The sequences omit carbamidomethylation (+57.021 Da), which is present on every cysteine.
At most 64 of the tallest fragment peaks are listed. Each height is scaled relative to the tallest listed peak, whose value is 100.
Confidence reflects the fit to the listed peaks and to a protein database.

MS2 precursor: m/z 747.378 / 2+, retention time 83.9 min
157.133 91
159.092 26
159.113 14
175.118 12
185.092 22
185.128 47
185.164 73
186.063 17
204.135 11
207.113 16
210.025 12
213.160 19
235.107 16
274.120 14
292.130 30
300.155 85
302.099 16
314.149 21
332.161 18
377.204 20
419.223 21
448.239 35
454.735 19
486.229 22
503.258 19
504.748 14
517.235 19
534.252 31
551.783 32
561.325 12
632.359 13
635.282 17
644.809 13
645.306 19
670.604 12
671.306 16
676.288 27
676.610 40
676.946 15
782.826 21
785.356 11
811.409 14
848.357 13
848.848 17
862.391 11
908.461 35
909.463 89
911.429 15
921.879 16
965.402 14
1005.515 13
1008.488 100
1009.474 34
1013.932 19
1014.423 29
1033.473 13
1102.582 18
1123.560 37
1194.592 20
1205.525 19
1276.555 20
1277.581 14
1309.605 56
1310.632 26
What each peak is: 377.204 [y3+], 448.239 [y4+], 561.325 [y5+], 632.359 [y6+], 909.463 [y8+], 1123.560 [y10+], 1194.592 [y11+], 185.128 [b2+], 300.155 [b3+], 862.391 [b8+], 157.133 [a2+], 302.099 [internal DAD]
ID: ALDADVYNAIATEK [99%]
Modifications: none; Monoisotopic mass: 1492.7409 Da; Residues the ladder does not order: A1-L2, D5-V6, Y7-N8, T12-K14

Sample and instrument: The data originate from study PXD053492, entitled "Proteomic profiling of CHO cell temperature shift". This one is from Cricetulus griseus. Recorded for this sample: strain: CHO-K1 (monoclonal antibody producing); material: cells; medium: SFM-II; treatment: 37 °C (no shift). The enzyme used for digestion was trypsin. Which instrument and fragmentation? Orbitrap Eclipse and HCD.